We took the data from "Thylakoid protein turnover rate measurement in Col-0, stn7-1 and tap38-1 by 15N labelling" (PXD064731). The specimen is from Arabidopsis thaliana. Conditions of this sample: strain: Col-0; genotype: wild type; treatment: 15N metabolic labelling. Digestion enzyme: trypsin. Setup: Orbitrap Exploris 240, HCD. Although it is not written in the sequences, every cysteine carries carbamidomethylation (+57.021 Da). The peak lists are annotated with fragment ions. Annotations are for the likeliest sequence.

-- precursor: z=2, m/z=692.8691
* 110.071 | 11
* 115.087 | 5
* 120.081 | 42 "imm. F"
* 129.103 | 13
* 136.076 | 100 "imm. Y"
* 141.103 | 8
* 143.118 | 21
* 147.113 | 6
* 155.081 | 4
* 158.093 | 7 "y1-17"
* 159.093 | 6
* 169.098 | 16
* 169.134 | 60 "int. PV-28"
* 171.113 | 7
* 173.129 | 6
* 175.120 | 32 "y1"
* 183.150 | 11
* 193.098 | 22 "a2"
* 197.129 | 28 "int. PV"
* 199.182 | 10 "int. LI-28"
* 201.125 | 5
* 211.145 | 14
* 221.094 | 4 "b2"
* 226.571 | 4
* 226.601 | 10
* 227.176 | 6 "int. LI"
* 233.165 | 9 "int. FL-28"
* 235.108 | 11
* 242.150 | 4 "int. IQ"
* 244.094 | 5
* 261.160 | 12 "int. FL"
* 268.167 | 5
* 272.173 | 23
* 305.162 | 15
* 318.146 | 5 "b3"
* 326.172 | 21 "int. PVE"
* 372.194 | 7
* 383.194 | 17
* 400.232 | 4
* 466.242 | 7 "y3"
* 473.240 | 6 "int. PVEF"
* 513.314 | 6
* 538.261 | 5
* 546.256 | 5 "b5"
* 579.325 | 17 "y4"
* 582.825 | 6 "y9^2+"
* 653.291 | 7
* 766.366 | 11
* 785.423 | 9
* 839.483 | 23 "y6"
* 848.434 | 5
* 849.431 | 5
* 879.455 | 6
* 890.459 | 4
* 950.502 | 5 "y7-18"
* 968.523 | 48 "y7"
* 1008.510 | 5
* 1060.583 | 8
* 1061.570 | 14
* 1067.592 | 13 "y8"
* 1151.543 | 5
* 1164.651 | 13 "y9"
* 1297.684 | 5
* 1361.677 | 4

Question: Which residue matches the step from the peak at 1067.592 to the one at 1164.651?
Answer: A difference of 97.059 is observed; it matches proline (P), residue mass 97.053.

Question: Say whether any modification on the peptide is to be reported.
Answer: No, none to report.

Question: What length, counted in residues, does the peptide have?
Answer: It has 11 residues.

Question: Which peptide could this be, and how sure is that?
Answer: GYPVEFLIQYR
Est. probability: 99%
Probable second peptide in the scan: GIYPAVDPLDSTSTM(ox)LQPR [z=3] - b2 171.113, y2 272.173, y3 400.232, y4 513.314, y7 848.434, y10 1151.543, y12 1361.677